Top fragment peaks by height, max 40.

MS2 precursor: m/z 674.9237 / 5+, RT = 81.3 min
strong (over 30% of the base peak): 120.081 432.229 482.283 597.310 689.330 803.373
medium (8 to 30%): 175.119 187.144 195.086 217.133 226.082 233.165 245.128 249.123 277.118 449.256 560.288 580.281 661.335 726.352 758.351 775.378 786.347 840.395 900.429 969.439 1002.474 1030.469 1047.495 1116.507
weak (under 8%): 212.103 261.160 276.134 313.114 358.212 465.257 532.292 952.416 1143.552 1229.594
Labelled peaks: {"y1 +R": 175.119, "y4 +GHI": 482.283, "y5 +N(deam)": 597.310, "y6 +E": 726.352, "y7 +N": 840.395, "y8 +E": 969.439, "y9 +F": 1116.507, "y10 +L": 1229.594, "b2 +(tmt)-SD": 432.229, "b3 +Q": 560.288, "b4 +E": 689.330, "b5 +N": 803.373, "b6 +P": 900.429, "b7 +F": 1047.495, "y4-NH3": 465.257, "y5-NH3": 580.281, "y8-NH3": 952.416, "b5-NH3": 786.347, "b7-NH3": 1030.469, "b8-NH3": 1143.552, "a3": 532.292, "a4": 661.335, "a5": 775.378, "int(GH)": 195.086, "int(NP)": 212.103, "int(PF-CO)": 217.133, "int(FI-CO)": 233.165, "int(PF)": 245.128, "int(FE-CO)": 249.123, "int(FI)": 261.160, "int(QF)": 276.134, "int(FE)": 277.118, "int(PFI)": 358.212, "F immonium": 120.081}
Peptide candidates: {"(tmt)-SDQENPFIFESNQFQTLFENEN(deam)GHIR": "99%"}
Mods: a TMT 6/10/11-plex tag on the N-terminus and deamidation on N22
Monoisotopic mass: 3369.5741 Da
Precursor mass error: +2.4 ppm
Share of listed intensity explained: 93%
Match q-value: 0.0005
From protein: Cupin type-1 domain-containing protein (KIW84_056028, A0A9D4X1R0)
Protein positions: 30-55
Organism: Pisum sativum
Measured neutral mass: 3369.582 Da
Residues the ladder does not order: S1-D2, I8-T16, G23-I25

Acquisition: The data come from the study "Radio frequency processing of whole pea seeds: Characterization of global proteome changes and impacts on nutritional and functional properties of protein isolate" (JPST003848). The sample originates from Lathyrus oleraceus subsp. oleraceus. Sample details: material: seed protein isolate. Proteolysis was carried out with trypsin. The measurements were made on Q Exactive.